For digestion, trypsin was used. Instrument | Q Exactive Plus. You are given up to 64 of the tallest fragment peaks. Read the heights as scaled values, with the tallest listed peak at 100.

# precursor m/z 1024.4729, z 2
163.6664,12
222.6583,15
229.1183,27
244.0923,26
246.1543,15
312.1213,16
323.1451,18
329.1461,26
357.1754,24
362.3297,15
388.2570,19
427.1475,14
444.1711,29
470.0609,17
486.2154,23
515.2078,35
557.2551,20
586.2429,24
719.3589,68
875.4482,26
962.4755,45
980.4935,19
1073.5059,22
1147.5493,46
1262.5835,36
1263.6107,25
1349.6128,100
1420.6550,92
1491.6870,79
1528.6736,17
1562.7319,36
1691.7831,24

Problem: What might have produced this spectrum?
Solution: IDQEAAASDGQSGVSDELQK
P(correct): 99%
Other contenders: none close

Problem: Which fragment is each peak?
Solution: 229.1183 b2 | 244.0923 int(DQ) | 329.1461 int(QEA) | 357.1754 b3 | 388.2570 y3 | 444.1711 int(DQEA) | 486.2154 b4 | 557.2551 b5 | 719.3589 y6 | 875.4482 y8 | 962.4755 y9 | 1073.5059 y10-NH3 | 1147.5493 y11 | 1262.5835 y12 | 1349.6128 y13 | 1420.6550 y14 | 1491.6870 y15 | 1562.7319 y16 | 1691.7831 y17

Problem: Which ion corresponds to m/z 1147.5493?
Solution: m/z 1147.5493: y11, the last 11 residues (GQSGVSDELQK), charge 1+.

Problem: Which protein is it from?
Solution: Peroxisomal membrane protein PEX14 (PEX14, Q9FXT6), residues 454 to 473; it is shared, with other genes numbering 2.

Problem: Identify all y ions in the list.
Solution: y3, y6, y8, y9, y11, y12, y13, y14, y15, y16 and y17.

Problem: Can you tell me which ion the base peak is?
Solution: At m/z 1349.6128 the ion is y13, which denotes the last 13 residues (SDGQSGVSDELQK), charge 1+.